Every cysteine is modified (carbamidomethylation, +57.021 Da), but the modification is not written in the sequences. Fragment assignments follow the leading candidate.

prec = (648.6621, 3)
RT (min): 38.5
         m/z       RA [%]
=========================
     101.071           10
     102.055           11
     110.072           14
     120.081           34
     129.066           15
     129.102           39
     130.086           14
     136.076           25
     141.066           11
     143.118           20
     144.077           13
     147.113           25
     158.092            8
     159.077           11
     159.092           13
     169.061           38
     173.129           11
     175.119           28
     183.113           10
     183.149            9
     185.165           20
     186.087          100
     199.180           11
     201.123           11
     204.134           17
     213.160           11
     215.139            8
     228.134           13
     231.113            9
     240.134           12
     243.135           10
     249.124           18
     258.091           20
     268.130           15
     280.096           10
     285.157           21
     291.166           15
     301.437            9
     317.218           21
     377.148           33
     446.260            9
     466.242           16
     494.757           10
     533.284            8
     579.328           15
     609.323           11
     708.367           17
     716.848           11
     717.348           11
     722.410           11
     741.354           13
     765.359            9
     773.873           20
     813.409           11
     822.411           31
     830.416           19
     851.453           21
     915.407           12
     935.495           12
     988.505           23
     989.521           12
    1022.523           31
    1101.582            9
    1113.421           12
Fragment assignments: 147.113 -> y1, 317.218 -> y3, 446.260 -> y4, 609.323 -> y5, 722.410 -> y6, 851.453 -> y7, 988.505 -> y8, 494.757 -> y8^2+, 1101.582 -> y9, 716.848 -> y12^2+, 773.873 -> y13^2+, 830.416 -> y14^2+, 186.087 -> b2, 285.157 -> b3, 129.102 -> y1-18, 130.086 -> y1-17, 765.359 -> y13-17^2+, 169.061 -> b2-17, 268.130 -> b3-17, 741.354 -> b13-17^2+, 158.092 -> a2, 185.165 -> internal VL-28, 213.160 -> internal VL, 215.139 -> internal EL-28, 228.134 -> internal QV, 243.135 -> internal EL, 101.071 -> imm. Q, 102.055 -> imm. E, 110.072 -> imm. H, 136.076 -> imm. Y, 717.348 -> y12^2+ isotope
Peptide: GQVLNSDELHELYEGLK [0.99]
Molecular formula: C85H134N22O30
Error: +0.4 ppm
Backbone bonds with an ion: 12 of 16
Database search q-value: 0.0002
Protein's organism: Equus caballus
Observed mass: 1942.964 Da
Residues the ladder does not order: G1-Q2, S6-E8, G15-L16

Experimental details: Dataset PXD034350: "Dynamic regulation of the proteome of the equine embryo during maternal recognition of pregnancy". Source species: Equus caballus. Digestion: trypsin. Measured on Q Exactive HF (HCD).